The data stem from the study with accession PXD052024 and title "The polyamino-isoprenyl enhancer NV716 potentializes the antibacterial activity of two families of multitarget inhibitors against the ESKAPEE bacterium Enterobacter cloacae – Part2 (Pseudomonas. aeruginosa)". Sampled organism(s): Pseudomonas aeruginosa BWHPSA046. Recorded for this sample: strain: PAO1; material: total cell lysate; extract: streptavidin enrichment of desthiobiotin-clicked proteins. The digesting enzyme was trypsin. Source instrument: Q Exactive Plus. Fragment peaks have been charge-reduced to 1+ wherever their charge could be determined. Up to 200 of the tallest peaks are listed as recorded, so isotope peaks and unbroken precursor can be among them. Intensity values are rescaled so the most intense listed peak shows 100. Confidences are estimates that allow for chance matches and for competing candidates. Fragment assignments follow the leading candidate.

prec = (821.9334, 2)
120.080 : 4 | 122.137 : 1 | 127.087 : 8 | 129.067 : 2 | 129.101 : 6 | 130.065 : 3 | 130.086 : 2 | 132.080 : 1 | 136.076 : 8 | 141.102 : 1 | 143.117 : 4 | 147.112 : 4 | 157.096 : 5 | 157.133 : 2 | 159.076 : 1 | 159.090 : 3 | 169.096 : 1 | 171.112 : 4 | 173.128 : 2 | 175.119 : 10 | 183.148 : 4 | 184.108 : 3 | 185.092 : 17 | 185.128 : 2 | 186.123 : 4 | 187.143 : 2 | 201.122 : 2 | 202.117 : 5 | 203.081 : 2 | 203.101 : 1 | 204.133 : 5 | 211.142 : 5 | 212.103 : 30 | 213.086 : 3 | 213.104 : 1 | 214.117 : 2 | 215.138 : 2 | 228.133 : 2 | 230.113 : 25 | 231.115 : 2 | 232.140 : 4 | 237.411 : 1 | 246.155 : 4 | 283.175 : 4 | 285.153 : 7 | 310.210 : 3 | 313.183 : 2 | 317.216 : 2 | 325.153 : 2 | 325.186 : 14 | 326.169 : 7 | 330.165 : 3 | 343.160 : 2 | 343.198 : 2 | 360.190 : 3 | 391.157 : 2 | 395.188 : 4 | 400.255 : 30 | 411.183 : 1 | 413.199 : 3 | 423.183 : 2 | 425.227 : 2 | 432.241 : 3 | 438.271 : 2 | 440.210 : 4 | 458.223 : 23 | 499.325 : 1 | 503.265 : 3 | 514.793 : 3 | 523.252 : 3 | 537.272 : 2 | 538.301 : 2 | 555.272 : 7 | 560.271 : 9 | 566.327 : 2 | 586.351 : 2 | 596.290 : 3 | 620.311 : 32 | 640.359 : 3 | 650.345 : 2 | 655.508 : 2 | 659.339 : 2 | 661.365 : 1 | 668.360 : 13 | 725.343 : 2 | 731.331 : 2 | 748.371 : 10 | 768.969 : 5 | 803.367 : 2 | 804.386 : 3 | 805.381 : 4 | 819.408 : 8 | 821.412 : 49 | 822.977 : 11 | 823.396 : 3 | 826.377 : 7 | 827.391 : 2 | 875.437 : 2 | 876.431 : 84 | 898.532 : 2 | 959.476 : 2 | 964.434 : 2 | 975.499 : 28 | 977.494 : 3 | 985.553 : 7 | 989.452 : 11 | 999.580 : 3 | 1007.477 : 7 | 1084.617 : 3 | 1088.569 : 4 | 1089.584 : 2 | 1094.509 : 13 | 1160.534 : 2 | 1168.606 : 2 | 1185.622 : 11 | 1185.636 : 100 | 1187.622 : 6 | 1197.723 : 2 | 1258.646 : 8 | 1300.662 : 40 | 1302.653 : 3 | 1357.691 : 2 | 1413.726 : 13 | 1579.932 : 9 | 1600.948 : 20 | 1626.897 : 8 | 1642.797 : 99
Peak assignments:
y1 +R	175.119
y2 +G	232.140
y5 +PYQ	620.311
y6 +Q	748.371
y7 +A	819.408
y8 +G	876.431
y9 +V	975.499
y11 +PL	1185.636
y12 +D	1300.662
b1 +(cam)-A	129.067
b2 +T	230.113
b3 +I	343.198
b4 +D	458.223
b5 +P	555.272
b6 +L	668.360
y11-NH3	1168.606
b2-H2O	212.103
b3-H2O	325.186
b4-H2O	440.210
b6-H2O	650.345
a2	202.117
int VG-CO	129.101
int VG	157.096
int PL-CO	183.148
int DP-CO	185.092
int TI-CO	187.143
int PL	211.142
int DP	213.086
int TI	215.138
int VGA	228.133
int PLV	310.210
int IDP	326.169
int TID	330.165
int PLVGA	438.271
int PLVGAQ	566.327
Y immonium	136.076
b2-H2O M+1	213.104
b2 M+1	231.115
Match: (cam)-ATIDPLVGAQPYQGR (prob. 70%); else another sequence or form (prob. 30%)
Precursor neutral mass: 1641.852 Da